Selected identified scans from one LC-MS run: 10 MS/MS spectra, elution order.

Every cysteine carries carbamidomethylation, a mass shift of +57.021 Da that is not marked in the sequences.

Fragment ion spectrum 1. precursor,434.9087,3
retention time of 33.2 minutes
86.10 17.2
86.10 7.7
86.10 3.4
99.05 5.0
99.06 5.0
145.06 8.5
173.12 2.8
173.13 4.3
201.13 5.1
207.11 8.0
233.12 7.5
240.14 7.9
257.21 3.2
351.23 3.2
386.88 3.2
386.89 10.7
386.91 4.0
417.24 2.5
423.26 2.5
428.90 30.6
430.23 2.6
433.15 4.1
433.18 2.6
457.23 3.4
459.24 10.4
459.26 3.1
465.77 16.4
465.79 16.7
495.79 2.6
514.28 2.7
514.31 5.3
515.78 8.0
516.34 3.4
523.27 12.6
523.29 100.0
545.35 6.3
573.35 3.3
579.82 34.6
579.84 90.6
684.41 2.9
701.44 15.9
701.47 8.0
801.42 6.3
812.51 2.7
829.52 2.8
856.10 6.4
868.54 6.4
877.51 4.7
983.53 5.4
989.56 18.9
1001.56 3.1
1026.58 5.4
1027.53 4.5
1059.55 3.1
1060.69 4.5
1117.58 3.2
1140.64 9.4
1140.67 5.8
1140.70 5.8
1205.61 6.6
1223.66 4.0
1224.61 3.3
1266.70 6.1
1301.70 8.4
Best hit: GSLDTQGVKNRK (prob. 0.90)
From protein: Small ribosomal subunit protein uS12 (rpsL, A0A2U8NN25); Measured neutral mass: 1301.704 Da
Peak labels:
- 545.35: y4
- 701.44: y6
- 351.23: y6²⁺
- 465.77: y8²⁺
- 523.29: y9²⁺
- 579.84: y10²⁺
- 386.89: y10³⁺
- 145.06: b2
- 684.41: y6-NH3
- 514.28: y9-H2O²⁺
- 1140.64: y10-H2O
- 428.90: parent-H2O³⁺
- 86.10: imm. L/I

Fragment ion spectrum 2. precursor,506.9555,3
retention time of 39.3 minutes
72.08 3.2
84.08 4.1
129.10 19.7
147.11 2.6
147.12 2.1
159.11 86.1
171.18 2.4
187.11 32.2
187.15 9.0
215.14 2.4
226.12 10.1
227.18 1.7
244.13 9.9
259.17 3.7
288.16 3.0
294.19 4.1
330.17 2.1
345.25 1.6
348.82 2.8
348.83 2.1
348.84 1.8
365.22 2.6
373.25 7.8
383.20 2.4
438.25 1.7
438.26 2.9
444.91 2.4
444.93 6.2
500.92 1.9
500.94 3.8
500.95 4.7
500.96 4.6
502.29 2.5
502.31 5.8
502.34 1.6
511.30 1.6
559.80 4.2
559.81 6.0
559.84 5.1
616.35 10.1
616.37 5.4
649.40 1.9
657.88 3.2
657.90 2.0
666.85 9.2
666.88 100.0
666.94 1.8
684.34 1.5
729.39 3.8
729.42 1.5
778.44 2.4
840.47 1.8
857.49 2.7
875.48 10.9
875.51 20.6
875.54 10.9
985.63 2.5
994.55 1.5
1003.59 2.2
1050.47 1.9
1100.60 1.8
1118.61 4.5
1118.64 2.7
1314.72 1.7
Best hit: SVTIDKPEGVKAFK (prob. 0.99)
From protein: Extracellular solute-binding protein (D3105_20655, A0A423UWS5); Measured neutral mass: 1517.845 Da
Peak labels:
- 294.19: y2
- 365.22: y3
- 649.40: y6
- 778.44: y7
- 875.51: y8
- 438.25: y8²⁺
- 1003.59: y9
- 1118.61: y10
- 559.81: y10²⁺
- 616.35: y11²⁺
- 666.88: y12²⁺
- 187.11: b2
- 288.16: b3
- 129.10: y1-H2O
- 857.49: y8-H2O
- 1100.60: y10-H2O
- 1314.72: y12-H2O
- 657.88: y12-H2O²⁺
- 159.11: a2
- 500.95: parent-H2O³⁺
- 215.14: TI internal
- 244.13: DK internal
- 72.08: imm. V

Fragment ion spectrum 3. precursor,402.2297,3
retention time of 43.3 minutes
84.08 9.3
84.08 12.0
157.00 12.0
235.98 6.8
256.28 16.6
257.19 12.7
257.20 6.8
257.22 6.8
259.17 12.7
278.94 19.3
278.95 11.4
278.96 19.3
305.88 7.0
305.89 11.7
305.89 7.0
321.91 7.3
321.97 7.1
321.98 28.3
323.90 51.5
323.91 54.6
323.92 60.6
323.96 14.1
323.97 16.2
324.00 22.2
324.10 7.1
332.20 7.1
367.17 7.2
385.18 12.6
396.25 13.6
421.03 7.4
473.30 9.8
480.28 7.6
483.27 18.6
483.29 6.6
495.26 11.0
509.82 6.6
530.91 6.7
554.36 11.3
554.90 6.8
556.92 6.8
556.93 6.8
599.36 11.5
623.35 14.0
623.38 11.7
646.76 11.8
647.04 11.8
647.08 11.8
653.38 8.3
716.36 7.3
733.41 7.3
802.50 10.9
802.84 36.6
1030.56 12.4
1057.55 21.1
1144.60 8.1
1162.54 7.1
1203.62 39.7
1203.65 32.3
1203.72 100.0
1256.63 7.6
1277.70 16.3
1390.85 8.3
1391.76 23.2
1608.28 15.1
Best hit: RAPASVKNYAK (prob. 0.90)
Measured neutral mass: 1203.667 Da
Peak labels:
- 495.26: y4
- 623.35: y5
- 483.27: b5
- 1030.56: y10-H2O

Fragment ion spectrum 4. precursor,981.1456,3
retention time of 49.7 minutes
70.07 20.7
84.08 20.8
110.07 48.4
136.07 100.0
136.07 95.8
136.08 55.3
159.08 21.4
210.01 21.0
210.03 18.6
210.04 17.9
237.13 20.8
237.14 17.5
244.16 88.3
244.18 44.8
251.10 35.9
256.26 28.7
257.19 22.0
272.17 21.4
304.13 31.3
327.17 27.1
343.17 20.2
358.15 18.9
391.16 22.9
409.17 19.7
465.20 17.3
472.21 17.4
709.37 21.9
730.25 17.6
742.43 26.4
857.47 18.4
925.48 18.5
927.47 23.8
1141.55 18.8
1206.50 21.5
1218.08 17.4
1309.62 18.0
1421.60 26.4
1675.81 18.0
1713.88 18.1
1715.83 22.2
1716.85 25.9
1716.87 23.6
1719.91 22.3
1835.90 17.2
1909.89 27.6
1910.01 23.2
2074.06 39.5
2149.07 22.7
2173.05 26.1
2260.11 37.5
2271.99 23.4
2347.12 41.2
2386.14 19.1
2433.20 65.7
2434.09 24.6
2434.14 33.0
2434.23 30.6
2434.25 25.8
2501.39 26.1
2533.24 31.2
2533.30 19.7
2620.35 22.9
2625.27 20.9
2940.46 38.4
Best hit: GTYSVSSSVYGHPEDFSKGVDWIAQPK (prob. 0.90)
From protein: Peptidase S8 and S53, subtilisin, kexin, sedolisin (SGL43_05262, A0ABM9H3L1); Measured neutral mass: 2940.415 Da
Peak labels:
- 244.16: y2
- 742.43: y6
- 857.47: y7
- 1716.87: y15
- 927.47: y16²⁺
- 2173.05: y19
- 2260.11: y20
- 2347.12: y21
- 2434.14: y22
- 2533.24: y23
- 409.17: b4
- 1835.90: y16-H2O
- 304.13: b3-H2O
- 391.16: b4-H2O
- 358.15: YGH internal
- 70.07: imm. P
- 84.08: imm. K-NH3
- 136.07: imm. Y

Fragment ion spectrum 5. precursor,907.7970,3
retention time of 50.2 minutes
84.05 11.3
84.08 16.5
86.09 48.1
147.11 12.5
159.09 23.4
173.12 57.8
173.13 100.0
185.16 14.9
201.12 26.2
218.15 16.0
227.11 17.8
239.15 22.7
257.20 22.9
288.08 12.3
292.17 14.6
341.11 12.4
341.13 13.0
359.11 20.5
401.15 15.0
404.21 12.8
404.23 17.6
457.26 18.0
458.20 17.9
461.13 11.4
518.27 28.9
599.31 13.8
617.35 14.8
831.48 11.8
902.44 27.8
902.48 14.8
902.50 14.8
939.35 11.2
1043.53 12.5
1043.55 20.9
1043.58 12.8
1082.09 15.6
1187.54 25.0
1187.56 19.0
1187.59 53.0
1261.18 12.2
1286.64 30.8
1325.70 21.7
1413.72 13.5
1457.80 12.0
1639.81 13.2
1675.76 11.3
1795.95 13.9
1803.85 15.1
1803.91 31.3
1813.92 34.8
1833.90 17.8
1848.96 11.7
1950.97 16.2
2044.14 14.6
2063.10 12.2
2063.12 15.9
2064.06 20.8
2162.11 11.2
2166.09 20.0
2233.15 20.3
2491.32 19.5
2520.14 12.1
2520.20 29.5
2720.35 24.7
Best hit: SLDDGAVLFPEYKVGSPDWQIWAK (prob. 0.90)
From protein: UvrABC system protein A (Q8GMI3); Measured neutral mass: 2720.369 Da
Peak labels:
- 218.15: y2
- 404.23: y3
- 1043.53: y8
- 1187.59: y10
- 1286.64: y11
- 1803.91: y15
- 902.44: y15²⁺
- 1950.97: y16
- 2064.06: y17
- 1082.09: y18²⁺
- 201.12: b2
- 288.08: DDG internal
- 86.09: imm. L/I
- 159.09: imm. W

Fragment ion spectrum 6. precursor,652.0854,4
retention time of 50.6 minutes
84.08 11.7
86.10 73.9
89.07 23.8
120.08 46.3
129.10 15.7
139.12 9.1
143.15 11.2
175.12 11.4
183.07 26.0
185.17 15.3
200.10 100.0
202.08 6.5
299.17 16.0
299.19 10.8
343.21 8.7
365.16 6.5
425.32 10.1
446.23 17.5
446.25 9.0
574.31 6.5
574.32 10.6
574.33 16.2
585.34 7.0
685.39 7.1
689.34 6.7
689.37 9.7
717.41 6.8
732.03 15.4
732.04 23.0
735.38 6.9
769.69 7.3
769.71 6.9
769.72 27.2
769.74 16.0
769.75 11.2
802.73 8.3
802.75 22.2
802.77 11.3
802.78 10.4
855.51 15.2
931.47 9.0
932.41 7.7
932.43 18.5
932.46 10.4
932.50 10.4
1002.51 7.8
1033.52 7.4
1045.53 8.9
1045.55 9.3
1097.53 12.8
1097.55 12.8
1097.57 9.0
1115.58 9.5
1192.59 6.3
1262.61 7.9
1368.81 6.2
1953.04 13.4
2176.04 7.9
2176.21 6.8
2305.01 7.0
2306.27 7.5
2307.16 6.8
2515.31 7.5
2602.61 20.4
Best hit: AQVLADTLDRATGTFLNEDKSPSR (prob. 0.90)
Measured neutral mass: 2604.312 Da
Peak labels:
- 175.12: y1
- 446.23: y4
- 574.33: y5
- 689.37: y6
- 932.43: y8
- 1045.53: y9
- 1192.59: y10
- 1097.53: y20²⁺
- 732.03: y20³⁺
- 2307.16: y21
- 769.72: y21³⁺
- 802.75: y22³⁺
- 200.10: b2
- 299.17: b3
- 2176.04: y20-H2O
- 183.07: b2-NH3
- 84.08: imm. K-NH3
- 86.10: imm. L/I
- 120.08: imm. F

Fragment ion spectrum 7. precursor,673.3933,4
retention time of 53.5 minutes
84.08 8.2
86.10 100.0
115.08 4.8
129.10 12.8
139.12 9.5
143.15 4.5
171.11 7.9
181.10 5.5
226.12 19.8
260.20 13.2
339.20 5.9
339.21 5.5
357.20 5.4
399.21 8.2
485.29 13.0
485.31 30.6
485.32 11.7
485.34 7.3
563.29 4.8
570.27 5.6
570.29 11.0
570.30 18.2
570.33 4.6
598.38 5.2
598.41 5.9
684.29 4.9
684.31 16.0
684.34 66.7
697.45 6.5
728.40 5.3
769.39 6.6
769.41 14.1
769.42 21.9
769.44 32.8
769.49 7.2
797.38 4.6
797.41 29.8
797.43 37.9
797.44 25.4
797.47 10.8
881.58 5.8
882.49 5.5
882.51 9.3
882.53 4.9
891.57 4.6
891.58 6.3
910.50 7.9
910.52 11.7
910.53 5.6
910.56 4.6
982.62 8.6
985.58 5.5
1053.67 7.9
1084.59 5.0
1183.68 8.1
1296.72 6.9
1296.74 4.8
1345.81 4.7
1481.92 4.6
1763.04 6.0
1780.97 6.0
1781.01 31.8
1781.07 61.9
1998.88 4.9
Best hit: ARAAAENIIPTTTGAAKATALVLPQLK (prob. 0.90)
Measured neutral mass: 2689.544 Da
Peak labels:
- 260.20: y2
- 485.31: y4
- 697.45: y6
- 881.58: y8
- 982.62: y9
- 1053.67: y10
- 1481.92: y15
- 1781.07: y18
- 570.30: b6
- 684.34: b7
- 797.43: b8
- 399.21: b8²⁺
- 910.52: b9
- 570.33: b18³⁺
- 129.10: y1-H2O
- 1763.04: y18-H2O
- 882.51: y18-NH3²⁺
- 226.12: PQ internal
- 84.08: imm. K-NH3
- 86.10: imm. L/I

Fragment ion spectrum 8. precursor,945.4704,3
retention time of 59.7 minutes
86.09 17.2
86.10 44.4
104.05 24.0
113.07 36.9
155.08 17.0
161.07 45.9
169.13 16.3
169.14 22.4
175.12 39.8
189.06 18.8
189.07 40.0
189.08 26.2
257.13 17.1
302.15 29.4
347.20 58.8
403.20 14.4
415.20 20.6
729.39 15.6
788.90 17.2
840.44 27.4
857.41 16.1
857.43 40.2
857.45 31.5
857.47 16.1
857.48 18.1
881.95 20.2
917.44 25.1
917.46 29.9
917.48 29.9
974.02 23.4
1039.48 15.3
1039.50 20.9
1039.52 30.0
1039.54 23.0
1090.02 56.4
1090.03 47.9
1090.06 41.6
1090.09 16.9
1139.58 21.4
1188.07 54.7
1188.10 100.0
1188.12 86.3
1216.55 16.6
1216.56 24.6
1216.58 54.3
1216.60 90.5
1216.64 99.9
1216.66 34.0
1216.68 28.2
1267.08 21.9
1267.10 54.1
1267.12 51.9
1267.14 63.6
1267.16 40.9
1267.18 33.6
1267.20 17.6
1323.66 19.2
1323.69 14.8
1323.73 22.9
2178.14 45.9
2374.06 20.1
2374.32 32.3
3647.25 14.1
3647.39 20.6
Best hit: GMLTGPVTMLAWSFVRDDQPLGDTAR (prob. 0.99)
From protein: 5-methyltetrahydropteroyltriglutamate--homocysteine methyltransferase (metE, A0ABN8VG45); Measured neutral mass: 2833.389 Da
Peak labels:
- 175.12: y1
- 347.20: y3
- 729.39: y7
- 857.45: y8
- 788.90: y14²⁺
- 917.44: y16²⁺
- 1039.50: y18²⁺
- 1090.03: y19²⁺
- 1139.58: y20²⁺
- 1188.10: y21²⁺
- 1216.60: y22²⁺
- 1267.12: y23²⁺
- 1323.66: y24²⁺
- 189.07: b2
- 302.15: b3
- 403.20: b4
- 161.07: a2
- 86.10: imm. L/I
- 104.05: imm. M

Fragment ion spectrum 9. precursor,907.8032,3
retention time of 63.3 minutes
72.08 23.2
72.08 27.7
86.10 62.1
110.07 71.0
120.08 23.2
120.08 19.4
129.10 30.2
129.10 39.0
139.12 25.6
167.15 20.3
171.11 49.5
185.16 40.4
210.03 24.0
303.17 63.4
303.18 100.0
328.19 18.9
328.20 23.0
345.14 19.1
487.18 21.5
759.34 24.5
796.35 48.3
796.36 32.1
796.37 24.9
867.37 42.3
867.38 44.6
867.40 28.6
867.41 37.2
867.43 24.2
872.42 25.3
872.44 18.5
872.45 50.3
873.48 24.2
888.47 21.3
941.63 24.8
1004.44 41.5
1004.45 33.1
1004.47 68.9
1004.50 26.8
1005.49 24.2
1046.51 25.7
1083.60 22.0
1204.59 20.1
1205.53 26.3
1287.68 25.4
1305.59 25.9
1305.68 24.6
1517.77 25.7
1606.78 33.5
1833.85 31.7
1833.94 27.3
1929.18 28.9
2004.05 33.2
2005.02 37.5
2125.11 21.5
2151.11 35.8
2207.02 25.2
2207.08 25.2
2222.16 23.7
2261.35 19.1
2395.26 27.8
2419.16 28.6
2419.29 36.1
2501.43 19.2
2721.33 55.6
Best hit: VLDENFGIVKGLMTTVHAYTNDQR (prob. 0.90)
Measured neutral mass: 2720.388 Da
Peak labels:
- 303.18: y2
- 796.36: y6
- 867.40: y7
- 1004.45: y8
- 1204.59: y10
- 1606.78: y14
- 1833.94: y16
- 2004.05: y18
- 2151.11: y19
- 328.19: b3
- 888.47: b8
- 2419.16: b22
- 185.16: a2
- 72.08: imm. V
- 86.10: imm. L/I
- 120.08: imm. F

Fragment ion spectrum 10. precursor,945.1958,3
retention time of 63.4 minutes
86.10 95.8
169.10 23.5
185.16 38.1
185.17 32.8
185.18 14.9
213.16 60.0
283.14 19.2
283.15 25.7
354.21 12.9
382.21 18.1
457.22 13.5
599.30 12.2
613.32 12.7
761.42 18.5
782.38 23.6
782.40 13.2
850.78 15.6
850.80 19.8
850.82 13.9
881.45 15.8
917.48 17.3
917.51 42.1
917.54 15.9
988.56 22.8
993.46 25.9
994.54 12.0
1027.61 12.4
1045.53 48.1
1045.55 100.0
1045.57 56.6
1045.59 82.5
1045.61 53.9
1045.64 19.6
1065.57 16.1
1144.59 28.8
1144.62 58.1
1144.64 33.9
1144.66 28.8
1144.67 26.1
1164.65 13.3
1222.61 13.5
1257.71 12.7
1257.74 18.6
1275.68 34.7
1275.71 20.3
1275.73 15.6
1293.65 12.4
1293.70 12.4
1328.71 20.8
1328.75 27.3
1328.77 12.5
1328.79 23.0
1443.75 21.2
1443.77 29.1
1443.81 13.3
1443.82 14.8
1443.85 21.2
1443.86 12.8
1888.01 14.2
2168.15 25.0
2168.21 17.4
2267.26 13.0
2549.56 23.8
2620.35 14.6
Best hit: VIAPANVDLGDVLIDALVGAGVEEVKTR (prob. 0.90)
From protein: DNA-directed RNA polymerase subunit beta' (rpoC, A0A423V2V0); Measured neutral mass: 2832.566 Da
Peak labels:
- 761.42: y6
- 917.51: y8
- 1045.57: y10
- 1144.64: y11
- 1257.71: y12
- 1328.75: y13
- 1443.77: y14
- 1275.68: y25²⁺
- 850.80: y25³⁺
- 213.16: b2
- 1065.57: b11
- 185.16: a2
- 283.14: PAN internal
- 86.10: imm. L/I

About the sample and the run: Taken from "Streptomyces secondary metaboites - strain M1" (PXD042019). Taxon: Streptomyces globisporus. A Streptomyces globisporus isolate (strain M1) from the rhizosphere of a traditional medicinal plant was characterised as a source of antimicrobial secondary metabolites. Its intracellular proteome from mycelium of a three-day broth culture was profiled by a single label-free shotgun proteomics run. Mycelium sonicated in ammonium bicarbonate, TCA/acetone precipitation, reduction, alkylation, trypsin/Lys-C digestion; microflow C18 LC (90 min gradient) on TripleTOF 5600, positive ESI, data-dependent acquisition. Sample conditions: strain: M1 (rhizosphere isolate); material: mycelium (intracellular proteins); time: 3 days; extract: tryptic/Lys-C peptides of TCA-precipitated protein. Proteins were digested with trypsin. Spectra were acquired on TripleTOF 5600.